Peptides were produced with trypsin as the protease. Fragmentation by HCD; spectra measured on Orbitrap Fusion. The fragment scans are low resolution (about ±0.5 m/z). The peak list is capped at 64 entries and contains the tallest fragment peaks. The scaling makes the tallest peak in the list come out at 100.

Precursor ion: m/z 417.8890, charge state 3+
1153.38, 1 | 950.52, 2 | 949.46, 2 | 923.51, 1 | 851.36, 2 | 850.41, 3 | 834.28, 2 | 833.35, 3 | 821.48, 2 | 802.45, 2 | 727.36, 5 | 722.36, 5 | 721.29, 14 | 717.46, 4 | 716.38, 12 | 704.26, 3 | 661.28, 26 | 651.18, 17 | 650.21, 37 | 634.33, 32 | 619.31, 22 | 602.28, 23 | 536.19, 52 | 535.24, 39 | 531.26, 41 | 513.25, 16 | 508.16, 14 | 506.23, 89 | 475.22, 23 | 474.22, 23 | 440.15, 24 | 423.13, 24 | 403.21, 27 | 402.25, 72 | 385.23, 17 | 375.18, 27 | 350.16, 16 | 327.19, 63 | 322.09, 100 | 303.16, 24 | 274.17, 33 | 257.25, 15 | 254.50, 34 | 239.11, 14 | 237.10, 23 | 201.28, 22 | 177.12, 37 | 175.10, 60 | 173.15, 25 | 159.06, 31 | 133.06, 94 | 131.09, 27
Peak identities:
y(2) 303.16
y(3) 402.25
y(4) 531.26
y(5) 602.28
y(6) 716.38
b(1) 175.10
b(2) 322.09
b(3) 423.13
b(4) 536.19
b(5) 650.21
b(6) 721.29
b(7) 850.41
b(8) 949.46
y(3)-NH3 385.23
y(4)-H2O 513.25
b(6)-NH3 704.26
b(7)-NH3 833.35
a(4) 508.16
y(6)-NH3++ or y(6)-H2O++ 350.16
y(3) isotope 403.21
b(5) isotope 651.18
y(6) isotope 717.46
b(6) isotope 722.36
b(7) isotope 851.36
Proposed sequence: [Carbamyl]-MFTINAEVRK
Match confidence: very likely
Modified residues: carbamylation on the N-terminus; Precursor mass error: +0.8 ppm; Share of listed intensity explained: 44%; Bonds covered: 8 of 9; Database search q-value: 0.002; Precursor neutral mass: 1250.645 Da; Order not fixed by the main ion series: R9-K10